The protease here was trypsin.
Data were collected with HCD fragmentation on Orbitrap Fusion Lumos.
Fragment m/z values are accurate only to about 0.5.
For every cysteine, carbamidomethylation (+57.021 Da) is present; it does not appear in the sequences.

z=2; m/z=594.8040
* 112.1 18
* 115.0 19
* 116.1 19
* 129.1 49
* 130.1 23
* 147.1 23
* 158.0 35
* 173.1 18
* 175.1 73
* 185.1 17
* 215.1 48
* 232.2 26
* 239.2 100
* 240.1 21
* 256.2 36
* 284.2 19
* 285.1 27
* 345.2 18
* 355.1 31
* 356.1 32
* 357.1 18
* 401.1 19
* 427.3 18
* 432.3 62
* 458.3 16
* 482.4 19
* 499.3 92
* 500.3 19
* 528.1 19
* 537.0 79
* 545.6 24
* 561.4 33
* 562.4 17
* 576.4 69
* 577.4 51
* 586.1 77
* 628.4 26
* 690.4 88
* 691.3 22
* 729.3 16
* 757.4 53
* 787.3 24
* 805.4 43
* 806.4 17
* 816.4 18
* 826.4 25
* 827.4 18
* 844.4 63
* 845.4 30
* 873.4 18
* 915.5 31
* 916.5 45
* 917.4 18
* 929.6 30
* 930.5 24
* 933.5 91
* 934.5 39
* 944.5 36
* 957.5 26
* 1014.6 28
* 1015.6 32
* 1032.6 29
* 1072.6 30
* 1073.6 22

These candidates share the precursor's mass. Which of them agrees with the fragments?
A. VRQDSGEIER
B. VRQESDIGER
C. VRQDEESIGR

(C)

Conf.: very strong
Peak annotations: 175.1 -> y1; 232.2 -> y2; 239.2 -> b2-NH3; 256.2 -> b2; 345.2 -> y3; 356.1 -> a3; 432.3 -> y4; 499.3 -> b4; 500.3 -> b4 isotope; 561.4 -> y5; 586.1 -> precursor-H2O++; 628.4 -> b5; 690.4 -> y6; 691.3 -> y6 isotope; 729.3 -> a6; 757.4 -> b6; 805.4 -> y7; 806.4 -> y7 isotope; 816.4 -> a7; 826.4 -> b7-H2O; 844.4 -> b7; 845.4 -> b7 isotope; 933.5 -> y8; 934.5 -> y8 isotope; 957.5 -> b8; 1014.6 -> b9